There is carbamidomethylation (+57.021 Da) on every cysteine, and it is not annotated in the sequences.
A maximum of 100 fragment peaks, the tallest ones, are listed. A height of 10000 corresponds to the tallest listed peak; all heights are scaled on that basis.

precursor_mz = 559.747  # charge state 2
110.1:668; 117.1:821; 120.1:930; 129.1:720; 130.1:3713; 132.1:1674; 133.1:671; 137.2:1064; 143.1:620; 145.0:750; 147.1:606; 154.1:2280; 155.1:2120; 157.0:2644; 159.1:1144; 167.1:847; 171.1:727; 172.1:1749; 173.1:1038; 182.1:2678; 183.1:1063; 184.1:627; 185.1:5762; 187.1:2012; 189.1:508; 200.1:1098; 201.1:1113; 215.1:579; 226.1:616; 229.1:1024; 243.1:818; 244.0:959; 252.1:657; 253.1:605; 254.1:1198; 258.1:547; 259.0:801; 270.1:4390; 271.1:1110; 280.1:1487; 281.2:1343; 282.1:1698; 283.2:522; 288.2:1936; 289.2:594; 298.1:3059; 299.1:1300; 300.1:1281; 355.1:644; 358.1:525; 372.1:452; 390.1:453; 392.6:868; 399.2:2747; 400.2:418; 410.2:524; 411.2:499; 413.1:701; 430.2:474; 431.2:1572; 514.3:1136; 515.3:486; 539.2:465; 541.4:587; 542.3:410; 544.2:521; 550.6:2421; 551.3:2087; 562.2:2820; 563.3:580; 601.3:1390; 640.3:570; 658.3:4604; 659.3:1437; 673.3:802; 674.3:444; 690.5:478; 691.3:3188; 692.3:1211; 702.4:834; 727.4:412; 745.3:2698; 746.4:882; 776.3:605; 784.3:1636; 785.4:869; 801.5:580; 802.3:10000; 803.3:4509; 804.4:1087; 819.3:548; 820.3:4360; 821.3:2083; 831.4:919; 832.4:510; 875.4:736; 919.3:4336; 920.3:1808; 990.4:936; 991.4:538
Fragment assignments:
185.1 y1+ +R(+10.01)
300.1 y2+ +D
431.2 y3+ +M
562.2 y4+ +M
691.3 y5+ +E
820.3 y6+ +E
919.3 y7+ +V
990.4 y8+ +A
200.1 b2+ +QA
299.1 b3+ +V
819.3 b7+
167.1 y1-H2O+
413.1 y3-H2O+
544.2 y4-H2O+
182.1 b2-H2O+
410.2 b4-H2O+
539.2 b5-H2O+
172.1 a2+
282.1 b3-NH3+ or y2-H2O+
550.6 precursor-H2O++
563.3 y4+ M+1
692.3 y5+ M+1
821.3 y6+ M+1
920.3 y7+ M+1
991.4 y8+ M+1
Candidate: QAVEEMMDR(+10.01) (confidence 0.99)
Molecular formula: C37[13C]6H73N9[15N]4O17S2 | Theoretical neutral mass: 1117.4771 Da | Protein: Shootin-1 (SHTN1, A0MZ66) | Location: 408-416 | Taxon: Homo sapiens | Stretches of unproven order: none

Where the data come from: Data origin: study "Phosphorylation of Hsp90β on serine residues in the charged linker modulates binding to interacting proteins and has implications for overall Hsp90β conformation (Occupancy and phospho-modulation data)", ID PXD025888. Organism: Homo sapiens. Analysis was carried out on Orbitrap Fusion. Expect fragment mass errors of up to 0.5 m/z.